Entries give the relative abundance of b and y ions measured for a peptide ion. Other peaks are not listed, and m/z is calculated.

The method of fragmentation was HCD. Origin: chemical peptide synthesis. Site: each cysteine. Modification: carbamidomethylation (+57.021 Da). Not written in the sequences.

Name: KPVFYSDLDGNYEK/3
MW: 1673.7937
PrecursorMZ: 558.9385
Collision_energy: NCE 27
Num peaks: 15
147.113 11 y(1)
276.155 4 y(2)
325.223 15 b(3)
361.697 4 b(6) 2+
419.701 14 y(7) 2+
472.292 25 b(4)
553.262 14 y(4)
610.283 50 y(5)
635.355 19 b(5)
722.387 13 b(6)
725.310 100 y(6)
837.414 81 b(7)
950.498 4 b(8)
953.421 10 y(8)
1040.453 3 y(9)

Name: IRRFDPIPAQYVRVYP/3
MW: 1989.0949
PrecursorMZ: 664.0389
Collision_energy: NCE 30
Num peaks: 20
116.071 2 y(1)
213.650 1 b(3) 2+
279.134 1 y(2)
344.698 100 b(5) 2+
393.224 1 b(6) 2+
449.767 6 b(7) 2+
498.293 1 b(8) 2+
533.811 1 b(9) 2+
546.795 3 y(9) 2+
597.841 1 b(10) 2+
633.372 1 y(5)
679.372 1 b(11) 2+
688.389 2 b(5)
796.435 1 y(6)
898.526 1 b(7)
924.494 1 y(7)
995.531 1 y(8)
1092.584 7 y(9)
1205.668 1 y(10)
1302.720 24 y(11)

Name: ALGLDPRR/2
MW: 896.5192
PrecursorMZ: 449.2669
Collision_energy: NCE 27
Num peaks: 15
175.119 22 y(1)
185.128 23 b(2)
242.150 15 b(3)
328.696 3 y(5) 2+
331.220 1 y(2)
355.234 4 b(4)
357.206 19 y(6) 2+
413.748 16 y(7) 2+
428.273 100 y(3)
470.261 37 b(5)
543.300 8 y(4)
656.384 2 y(5)
713.405 19 y(6)
723.415 8 b(7)
826.489 1 y(7)

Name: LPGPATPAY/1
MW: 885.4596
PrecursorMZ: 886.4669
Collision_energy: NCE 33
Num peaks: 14
182.081 3 y(1)
211.144 14 b(2)
253.118 9 y(2)
268.166 9 b(3)
350.171 100 y(3)
365.218 8 b(4)
436.255 18 b(5)
451.219 28 y(4)
537.303 31 b(6)
619.309 13 y(6)
634.356 1 b(7)
676.330 8 y(7)
705.393 6 b(8)
773.383 32 y(8)

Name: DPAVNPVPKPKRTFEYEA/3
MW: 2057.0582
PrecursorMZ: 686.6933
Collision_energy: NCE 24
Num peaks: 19
213.087 17 b(2)
284.124 55 b(3)
383.193 26 b(4)
497.235 15 b(5)
570.788 2 y(9) 2+
594.288 2 b(6)
683.362 16 y(11) 2+
732.896 2 y(12) 2+
774.438 1 b(14) 2+
781.422 52 y(13) 2+
838.444 100 y(14) 2+
838.960 87 b(15) 2+
887.978 37 y(15) 2+
920.491 3 b(16) 2+
923.497 31 y(16) 2+
972.023 1 y(17) 2+
985.013 4 b(17) 2+
1140.568 3 y(9)
1365.716 4 y(11)

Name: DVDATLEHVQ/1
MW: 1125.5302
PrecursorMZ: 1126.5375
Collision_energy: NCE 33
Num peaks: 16
147.076 5 y(1)
215.103 8 b(2)
246.145 16 y(2)
330.130 21 b(3)
383.204 100 y(3)
401.167 18 b(4)
502.214 33 b(5)
512.246 27 y(4)
615.298 18 b(6)
625.330 15 y(5)
744.341 33 b(7)
797.415 10 y(7)
881.400 79 b(8)
912.442 3 y(8)
980.468 30 b(9)
1011.511 2 y(9)

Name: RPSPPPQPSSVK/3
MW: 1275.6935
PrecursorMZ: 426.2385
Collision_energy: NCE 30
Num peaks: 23
147.113 7 y(1)
219.627 35 b(4) 2+
246.181 4 y(2)
254.161 57 b(2)
259.153 11 y(5) 2+
268.153 37 b(5) 2+
316.679 4 b(6) 2+
323.182 31 y(6) 2+
333.213 9 y(3)
341.193 47 b(3)
371.708 2 y(7) 2+
380.709 1 b(7) 2+
420.235 22 y(8) 2+
420.245 22 y(4)
438.246 34 b(4)
468.761 1 y(9) 2+
517.298 100 y(5)
535.299 4 b(5)
632.352 1 b(6)
645.357 3 y(6)
742.409 22 y(7)
760.410 5 b(7)
839.462 7 y(8)

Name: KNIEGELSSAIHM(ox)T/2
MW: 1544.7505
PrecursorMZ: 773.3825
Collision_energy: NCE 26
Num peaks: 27
120.066 8 y(1)
243.145 13 b(2)
267.101 33 y(2)
356.229 24 b(3)
404.160 82 y(3)
485.272 22 b(4)
515.264 3 b(10) 2+
517.244 13 y(4)
542.293 7 b(5)
588.281 8 y(5)
640.336 86 b(12) 2+
671.336 15 b(6)
675.313 14 y(6)
713.853 100 b(13) 2+
762.345 27 y(7)
784.420 16 b(7)
871.452 10 b(8)
875.429 17 y(8)
958.484 4 b(9)
1004.472 4 y(9)
1029.521 15 b(10)
1061.493 30 y(10)
1142.605 52 b(11)
1190.536 17 y(11)
1279.664 13 b(12)
1303.620 9 y(12)
1417.663 5 y(13)

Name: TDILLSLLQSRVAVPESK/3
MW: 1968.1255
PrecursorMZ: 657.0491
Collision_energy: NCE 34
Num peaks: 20
147.113 30 y(1)
217.082 45 b(2)
234.145 46 y(2)
330.166 70 b(3)
443.250 24 b(4)
460.240 100 y(4)
550.807 8 y(10) 2+
559.309 11 y(5)
607.349 22 y(11) 2+
630.346 14 y(6)
643.366 5 b(6)
663.891 19 y(12) 2+
707.407 78 y(13) 2+
755.454 13 b(14) 2+
763.949 80 y(14) 2+
820.491 40 y(15) 2+
877.033 10 y(16) 2+
972.547 14 y(9)
1084.625 6 b(10)
1100.606 9 y(10)

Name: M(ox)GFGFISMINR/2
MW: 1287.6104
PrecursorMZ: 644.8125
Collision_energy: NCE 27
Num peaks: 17
175.119 8 y(1)
205.064 31 b(2)
289.162 12 y(2)
352.133 48 b(3)
402.246 10 y(3)
409.154 9 b(4)
440.739 1 y(7) 2+
533.286 11 y(4)
542.784 4 y(9) 2+
556.222 12 b(5)
620.318 79 y(5)
669.307 9 b(6)
733.403 60 y(6)
880.471 23 y(7)
937.492 100 y(8)
1084.561 18 y(9)
1141.582 12 y(10)

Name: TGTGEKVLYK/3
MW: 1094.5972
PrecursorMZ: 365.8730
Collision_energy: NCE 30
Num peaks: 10
147.113 100 y(1)
159.076 48 b(2)
310.176 58 y(2)
418.747 34 y(7) 2+
423.260 31 y(3)
469.271 27 y(8) 2+
497.782 40 y(9) 2+
522.329 23 y(4)
650.424 14 y(5)
836.488 29 y(7)

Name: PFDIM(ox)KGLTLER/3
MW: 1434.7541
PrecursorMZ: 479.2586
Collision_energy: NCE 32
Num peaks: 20
175.119 30 y(1)
245.128 21 b(2)
259.650 3 y(4) 2+
304.162 9 y(2)
360.155 25 b(3)
403.199 4 b(7) 2+
408.751 11 y(7) 2+
417.246 22 y(3)
459.741 5 b(8) 2+
473.239 21 b(4)
482.268 29 y(8) 2+
518.293 60 y(4)
538.810 27 y(9) 2+
596.324 47 y(10) 2+
620.275 8 b(5)
631.377 27 y(5)
669.858 61 y(11) 2+
688.399 100 y(6)
816.494 31 y(7)
963.529 8 y(8)

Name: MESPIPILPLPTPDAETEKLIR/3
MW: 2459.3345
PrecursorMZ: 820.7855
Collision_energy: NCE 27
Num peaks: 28
175.119 5 y(1)
261.090 15 b(2)
348.122 16 b(3)
445.175 8 b(4)
480.280 3 y(8) 2+
558.259 21 b(5)
586.320 27 y(10) 2+
636.843 3 y(11) 2+
655.312 3 b(6)
685.370 56 y(12) 2+
741.912 9 y(13) 2+
759.472 3 y(6)
768.396 6 b(7)
790.438 90 y(14) 2+
846.980 39 y(15) 2+
881.480 6 b(8)
952.049 100 y(17) 2+
959.552 4 y(8)
1008.591 6 y(18) 2+
1057.117 8 y(19) 2+
1074.579 2 y(9)
1091.617 3 b(10)
1100.633 6 y(20) 2+
1171.632 22 y(10)
1272.679 3 y(11)
1369.732 32 y(12)
1482.816 3 y(13)
1579.869 24 y(14)

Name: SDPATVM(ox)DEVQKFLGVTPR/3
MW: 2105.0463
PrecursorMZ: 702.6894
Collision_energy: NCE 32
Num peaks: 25
175.119 17 y(1)
203.066 15 b(2)
272.172 18 y(2)
300.119 9 b(3)
373.219 24 y(3)
459.282 13 y(8) 2+
472.204 5 b(5)
472.288 10 y(4)
523.311 6 y(9) 2+
529.309 100 y(5)
572.846 5 y(10) 2+
637.367 12 y(11) 2+
642.393 78 y(6)
694.880 11 y(12) 2+
768.398 59 y(13) 2+
789.462 82 y(7)
817.932 57 y(14) 2+
868.456 79 y(15) 2+
903.975 50 y(16) 2+
917.557 36 y(8)
952.501 50 y(17) 2+
1045.615 28 y(9)
1144.684 17 y(10)
1273.726 8 y(11)
1388.753 12 y(12)